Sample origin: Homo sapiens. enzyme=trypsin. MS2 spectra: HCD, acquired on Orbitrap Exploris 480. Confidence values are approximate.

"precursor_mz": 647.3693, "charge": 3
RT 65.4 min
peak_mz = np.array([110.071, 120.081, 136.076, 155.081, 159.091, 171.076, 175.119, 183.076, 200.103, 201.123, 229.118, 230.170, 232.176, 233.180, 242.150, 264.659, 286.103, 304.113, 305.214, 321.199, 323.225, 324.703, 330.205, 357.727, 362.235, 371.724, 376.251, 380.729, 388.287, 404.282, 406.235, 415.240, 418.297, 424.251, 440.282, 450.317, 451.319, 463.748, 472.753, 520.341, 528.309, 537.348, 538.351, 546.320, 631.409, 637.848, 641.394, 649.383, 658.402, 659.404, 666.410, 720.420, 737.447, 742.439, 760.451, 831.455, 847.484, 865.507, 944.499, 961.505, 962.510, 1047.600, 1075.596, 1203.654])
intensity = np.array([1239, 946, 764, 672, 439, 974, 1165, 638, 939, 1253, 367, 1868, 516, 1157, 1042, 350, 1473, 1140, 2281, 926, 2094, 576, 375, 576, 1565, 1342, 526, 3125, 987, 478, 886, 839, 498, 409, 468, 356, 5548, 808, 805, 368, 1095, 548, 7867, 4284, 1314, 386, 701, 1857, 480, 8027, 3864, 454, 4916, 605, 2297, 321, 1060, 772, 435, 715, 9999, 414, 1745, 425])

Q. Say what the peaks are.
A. 200.10 int QA | 201.12 int SL | 229.12 int DL | 242.15 int LQ | 286.10 int TSD-H2O | 304.11 int TSD | 305.21 intact tag | 324.70 y3-H2O++ | 362.24 b1+ | 424.25 y5-H2O++ | 451.32 y1+ | 520.34 y2-H2O+ | 528.31 b3-H2O+ | 538.35 y2+ | 546.32 b3+ | 631.41 a4+ | 641.39 b4-H2O+ | 649.38 y3-NH3+ | 659.40 b4+ | 666.41 y3+ | 720.42 y4-NH3+ | 737.45 y4+ | 742.44 b5-H2O+ | 760.45 b5+ | 847.48 b6+ | 865.51 y5+ | 944.50 b7-H2O+ | 962.51 b7+ | 1047.60 a8+ | 1075.60 b8+ | 1203.65 b9+

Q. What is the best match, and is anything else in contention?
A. [+304.2071]-GPSLTSDLQAQSK[+304.2071], probability 99%